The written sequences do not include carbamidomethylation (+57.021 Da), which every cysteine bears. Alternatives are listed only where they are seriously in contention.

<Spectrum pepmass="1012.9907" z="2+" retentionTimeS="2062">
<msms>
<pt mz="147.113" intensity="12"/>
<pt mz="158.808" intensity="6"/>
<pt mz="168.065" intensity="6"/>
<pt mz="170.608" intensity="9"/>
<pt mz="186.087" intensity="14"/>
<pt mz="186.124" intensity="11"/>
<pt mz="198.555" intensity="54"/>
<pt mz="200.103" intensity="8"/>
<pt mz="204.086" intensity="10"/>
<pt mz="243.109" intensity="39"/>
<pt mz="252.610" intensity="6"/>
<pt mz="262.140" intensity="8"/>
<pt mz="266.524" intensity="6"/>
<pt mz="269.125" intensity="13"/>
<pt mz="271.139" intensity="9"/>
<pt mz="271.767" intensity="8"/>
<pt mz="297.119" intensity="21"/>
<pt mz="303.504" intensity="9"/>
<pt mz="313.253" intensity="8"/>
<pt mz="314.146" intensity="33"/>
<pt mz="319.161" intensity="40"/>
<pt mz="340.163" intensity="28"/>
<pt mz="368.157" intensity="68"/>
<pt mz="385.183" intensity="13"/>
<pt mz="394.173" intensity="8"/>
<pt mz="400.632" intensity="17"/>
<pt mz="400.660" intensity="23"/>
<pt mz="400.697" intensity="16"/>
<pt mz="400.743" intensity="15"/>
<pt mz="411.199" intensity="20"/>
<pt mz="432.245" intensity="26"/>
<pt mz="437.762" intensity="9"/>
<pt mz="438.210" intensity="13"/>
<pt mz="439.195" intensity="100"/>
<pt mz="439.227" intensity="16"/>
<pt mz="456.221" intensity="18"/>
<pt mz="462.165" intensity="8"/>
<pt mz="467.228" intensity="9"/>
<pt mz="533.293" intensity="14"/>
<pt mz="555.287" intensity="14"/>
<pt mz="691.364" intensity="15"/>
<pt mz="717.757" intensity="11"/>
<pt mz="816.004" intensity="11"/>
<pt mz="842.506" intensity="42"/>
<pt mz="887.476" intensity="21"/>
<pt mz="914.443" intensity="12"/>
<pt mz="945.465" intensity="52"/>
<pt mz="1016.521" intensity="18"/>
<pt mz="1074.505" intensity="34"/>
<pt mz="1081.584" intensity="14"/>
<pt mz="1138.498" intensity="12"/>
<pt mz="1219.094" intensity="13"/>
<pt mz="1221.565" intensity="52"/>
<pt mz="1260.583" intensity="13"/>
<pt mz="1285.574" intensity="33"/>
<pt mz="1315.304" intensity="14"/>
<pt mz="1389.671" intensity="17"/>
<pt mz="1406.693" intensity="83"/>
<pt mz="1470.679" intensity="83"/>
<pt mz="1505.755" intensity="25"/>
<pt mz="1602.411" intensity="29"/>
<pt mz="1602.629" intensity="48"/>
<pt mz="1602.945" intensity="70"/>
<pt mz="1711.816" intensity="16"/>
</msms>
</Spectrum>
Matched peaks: y1 +K at 147.113, y2 +D at 262.140, y3 +G at 319.161, y4 +L at 432.245, y5 +T at 533.293, y7 +GT at 691.364, y11 at 1138.498, y12 +F at 1285.574, y14 +GK at 1470.679, y17 +AAV at 1711.816, b2 +AN at 186.087, b3 +G at 243.109, b4 +A at 314.146, b5 +A at 385.183, b6 +A at 456.221, b7 +V at 555.287, b10 +GKF at 887.476, b11 +E at 1016.521, y10-CH4SO at 945.465, y11-CH4SO at 1074.505, y14-CH4SO at 1406.693, y15-CH4SO at 1505.755, b4-NH3 at 297.119, b5-NH3 at 368.157, b6-H2O at 438.210, b6-NH3 at 439.195, int. GK at 186.124, int. GAA at 200.103, int. GAAA at 271.139
Peptide matches:
1) ANGAAAVGKFEGNM[Oxidation]GTTLGDK, 98%
Precursor error: +1.7 ppm
Explained intensity: 57%
Bonds covered: 15 of 20
Protein match: Fructose-bisphosphate aldolase (P53442)
Residues: 334-354
Residues whose order the peaks leave open: A1-N2, G8-K9, G12-M14, G15-T16

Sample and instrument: The sample is from Schistosoma mansoni. Experimental condition: material: esophageal fragment; time: adult, 45 days after mouse infection. Digestion enzyme: trypsin.